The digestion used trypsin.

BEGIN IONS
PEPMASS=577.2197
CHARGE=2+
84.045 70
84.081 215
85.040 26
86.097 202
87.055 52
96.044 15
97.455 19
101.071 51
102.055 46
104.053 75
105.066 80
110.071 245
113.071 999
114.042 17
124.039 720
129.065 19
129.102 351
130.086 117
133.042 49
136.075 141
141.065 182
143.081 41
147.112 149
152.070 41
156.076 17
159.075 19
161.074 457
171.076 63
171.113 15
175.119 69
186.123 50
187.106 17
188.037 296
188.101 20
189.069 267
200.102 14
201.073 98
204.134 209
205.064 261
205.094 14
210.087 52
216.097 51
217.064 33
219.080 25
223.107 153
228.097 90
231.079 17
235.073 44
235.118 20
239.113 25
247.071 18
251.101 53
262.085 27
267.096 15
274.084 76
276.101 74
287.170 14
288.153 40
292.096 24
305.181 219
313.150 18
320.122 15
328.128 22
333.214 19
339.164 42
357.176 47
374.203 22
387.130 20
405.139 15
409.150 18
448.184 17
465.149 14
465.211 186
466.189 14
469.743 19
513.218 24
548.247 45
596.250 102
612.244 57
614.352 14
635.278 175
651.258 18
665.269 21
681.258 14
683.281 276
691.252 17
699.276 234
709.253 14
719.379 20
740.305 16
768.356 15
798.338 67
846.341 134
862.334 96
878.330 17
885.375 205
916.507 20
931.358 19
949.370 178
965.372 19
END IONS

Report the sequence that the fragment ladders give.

The precursor's neutral mass is 1152.425 Da, given m/z 577.2197 and charge 2+.

In the y series, reading runs from the C-terminus and begins at water plus a proton (19.018):
y1 147.112: +128.094 = K
y2 204.134: +57.022 = G
y3 305.181: +101.047 = T
y4 465.211: +160.030 = C(+57.02)
y5 612.244: +147.033 = M(+15.99)
y6 699.276: +87.032 = S
y7 862.334: +163.058 = Y
y8 949.370: +87.036 = S
Interval from the last y ion to the full peptide (MH+): 204.06 = possibly G + M(+15.99) (order not shown)

Take a proton (1.007) as the start and read the b series from the N-terminus:
b2 205.064: +204.057 = possibly G + M(+15.99) (order not shown)
b3 292.096: +87.032 = S

Sequence with mass gaps: [204.057]SYSM(+15.99)C(+57.02)TGK.

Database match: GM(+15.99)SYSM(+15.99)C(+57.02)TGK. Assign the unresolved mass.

204.057 Da is GM(+15.99), whose residues add up to 204.057.
Its calculated mass is 1152.425 Da, and the precursor gives 1152.425.

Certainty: firm, 99%
Explained peaks:
147.112 y1
204.134 y2
305.181 y3
465.211 y4
612.244 y5
699.276 y6
862.334 y7
949.370 y8
205.064 b2
292.096 b3
129.102 y1-H2O
130.086 y1-NH3
186.123 y2-H2O
187.106 y2-NH3
287.170 y3-H2O
288.153 y3-NH3
448.184 y4-NH3
548.247 y5-CH4SO
635.278 y6-CH4SO
798.338 y7-CH4SO
885.375 y8-CH4SO
931.358 y8-H2O
466.189 y8-H2O^2+
141.065 b2-CH4SO
228.097 b3-CH4SO
274.084 b3-H2O
84.081 imm. K-NH3
104.053 imm. M
133.042 imm. C(cam)
136.075 imm. Y